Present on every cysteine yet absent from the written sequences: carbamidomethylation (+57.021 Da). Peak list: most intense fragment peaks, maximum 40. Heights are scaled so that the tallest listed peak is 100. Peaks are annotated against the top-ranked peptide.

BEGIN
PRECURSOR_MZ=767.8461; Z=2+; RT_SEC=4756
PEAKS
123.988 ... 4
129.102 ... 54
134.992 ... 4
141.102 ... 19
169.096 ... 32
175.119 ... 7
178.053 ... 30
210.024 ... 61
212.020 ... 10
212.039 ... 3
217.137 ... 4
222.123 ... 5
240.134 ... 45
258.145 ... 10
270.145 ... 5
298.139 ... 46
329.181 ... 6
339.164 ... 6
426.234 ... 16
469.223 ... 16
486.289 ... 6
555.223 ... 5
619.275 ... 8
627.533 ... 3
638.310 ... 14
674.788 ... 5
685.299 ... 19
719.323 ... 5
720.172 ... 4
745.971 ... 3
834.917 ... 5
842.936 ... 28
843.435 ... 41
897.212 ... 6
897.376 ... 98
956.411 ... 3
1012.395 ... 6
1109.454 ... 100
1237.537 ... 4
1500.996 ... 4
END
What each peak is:
- y1 +R, 175.119
- y3 +YM, 469.223
- y5 +TD, 685.299
- y7 +PD, 897.376
- y8 +D, 1012.395
- y9 +P, 1109.454
- y9++, 555.223
- y10 +K, 1237.537
- y10++, 619.275
- y12++ +AE, 719.323
- b2 +PA, 169.096
- b3 +E, 298.139
- b4 +K, 426.234
- b6 +PD, 638.310
- y11-H2O++, 674.788
- a2, 141.102
- a3, 270.145
- int EK-H2O, 240.134
- int EK, 258.145
- int AEK, 329.181
ID: PAEKPDPDTDYMR, 99%
Formula: C65H99N17O24S; Calculated monoisotopic mass: 1533.6770 Da; Intensity explained: 62%; Order taken from the database: P7-D8, T9-D10, Y11-M12

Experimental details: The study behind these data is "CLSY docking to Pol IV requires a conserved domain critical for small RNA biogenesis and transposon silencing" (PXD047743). Sample origin: Arabidopsis thaliana. Conditions of this sample: material: flowers, immunoprecipitated. Proteins were cut into peptides with trypsin. Instrument for these spectra: Q Exactive.